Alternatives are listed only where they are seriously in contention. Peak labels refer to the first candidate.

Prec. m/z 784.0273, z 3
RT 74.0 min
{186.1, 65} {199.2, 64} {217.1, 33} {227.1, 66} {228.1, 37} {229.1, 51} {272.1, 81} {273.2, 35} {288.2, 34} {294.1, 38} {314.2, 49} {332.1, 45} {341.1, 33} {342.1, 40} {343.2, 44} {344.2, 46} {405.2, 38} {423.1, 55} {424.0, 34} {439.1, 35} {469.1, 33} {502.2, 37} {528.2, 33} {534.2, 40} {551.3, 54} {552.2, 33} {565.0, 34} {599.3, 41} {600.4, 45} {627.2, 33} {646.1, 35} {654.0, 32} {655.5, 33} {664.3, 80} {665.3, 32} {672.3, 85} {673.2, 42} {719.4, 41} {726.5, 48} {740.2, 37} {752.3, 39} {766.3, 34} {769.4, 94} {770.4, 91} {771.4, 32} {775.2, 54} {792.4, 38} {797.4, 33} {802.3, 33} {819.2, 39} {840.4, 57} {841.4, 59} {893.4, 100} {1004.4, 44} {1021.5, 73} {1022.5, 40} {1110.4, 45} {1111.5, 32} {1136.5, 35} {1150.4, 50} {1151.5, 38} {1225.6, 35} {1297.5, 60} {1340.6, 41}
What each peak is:
mz,ion
294.1,y2 +FK
423.1,y3 +E
551.3,y4 +Q
664.3,y5 +I
792.4,y6 +Q
893.4,y7 +T
1021.5,y8 +Q
1150.4,y9 +E
1297.5,y10 +F
766.3,y12(2+) +SM(ox)
840.4,y13(2+) +F
186.1,b3 +AGG
672.3,b8
819.2,b9 +F
673.2,b8 iso1
1022.5,y8 iso1
1151.5,y9 iso1
Candidate: AGGAN(deam)SNVFSM(ox)FEQTQIQEFK
Probability: 55%
Other candidates: AGGANSN(deam)VFSM(ox)FEQTQIQEFK [40%]
Source protein: Myosin regulatory light chain 2, ventricular/cardiac muscle isoform (MYL2, P10916)
Residues: 10-30
Organism: Homo sapiens

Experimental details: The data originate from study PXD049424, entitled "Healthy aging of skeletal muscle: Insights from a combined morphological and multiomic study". Species of origin: Homo sapiens. The protein sample was treated with trypsin for digestion. The mass spectrometer used was Orbitrap Fusion Lumos, with HCD as the fragmentation method. The fragment scans are low resolution (about ±0.5 m/z).